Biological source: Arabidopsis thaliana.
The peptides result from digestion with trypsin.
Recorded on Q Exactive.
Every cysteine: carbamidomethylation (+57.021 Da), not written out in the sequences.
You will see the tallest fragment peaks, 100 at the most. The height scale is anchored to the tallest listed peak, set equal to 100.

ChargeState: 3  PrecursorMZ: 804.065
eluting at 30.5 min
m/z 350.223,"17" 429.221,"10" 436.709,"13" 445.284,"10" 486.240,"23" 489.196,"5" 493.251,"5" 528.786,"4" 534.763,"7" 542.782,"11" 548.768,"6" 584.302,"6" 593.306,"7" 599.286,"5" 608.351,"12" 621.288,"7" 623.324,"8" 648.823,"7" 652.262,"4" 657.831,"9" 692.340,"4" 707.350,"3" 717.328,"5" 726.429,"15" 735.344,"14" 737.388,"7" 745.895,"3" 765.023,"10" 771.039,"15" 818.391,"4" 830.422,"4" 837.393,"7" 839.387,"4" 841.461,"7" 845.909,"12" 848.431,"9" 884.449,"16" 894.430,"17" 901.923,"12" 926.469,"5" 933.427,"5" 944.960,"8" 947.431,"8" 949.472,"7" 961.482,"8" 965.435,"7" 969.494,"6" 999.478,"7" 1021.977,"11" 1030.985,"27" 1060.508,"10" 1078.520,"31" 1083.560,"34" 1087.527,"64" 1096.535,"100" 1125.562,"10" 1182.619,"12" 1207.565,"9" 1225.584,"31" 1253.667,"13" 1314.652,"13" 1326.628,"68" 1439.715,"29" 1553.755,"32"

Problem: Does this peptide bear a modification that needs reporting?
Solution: Modifications to report: none.

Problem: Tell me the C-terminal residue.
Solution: Lysine [K].

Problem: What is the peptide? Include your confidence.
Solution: VHLGDTPHNLTEPDFEYLGQK (99%)

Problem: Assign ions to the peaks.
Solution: 350.223 b3, 429.221 b8++, 445.284 y4, 486.240 b9++, 489.196 int. EPDF, 542.782 b10++, 548.768 y9++, 584.302 b11-H2O++, 593.306 b11++, 608.351 y5, 623.324 b6, 648.823 b12-H2O++, 652.262 int. PDFEY, 657.831 b12++, 692.340 int. PHNLTE, 737.388 y6, 771.039 y20+++, 837.393 b15++, 845.909 y14++, 884.449 y7, 894.430 y15++, 901.923 b16++, 944.960 y16++, 999.478 y8, 1021.977 y18-H2O++, 1030.985 y18++, 1078.520 y9-H2O, 1087.527 y19++, 1096.535 y9, 1207.565 y10-H2O, 1225.584 y10, 1314.652 b12, 1326.628 y11, 1439.715 y12, 1553.755 y13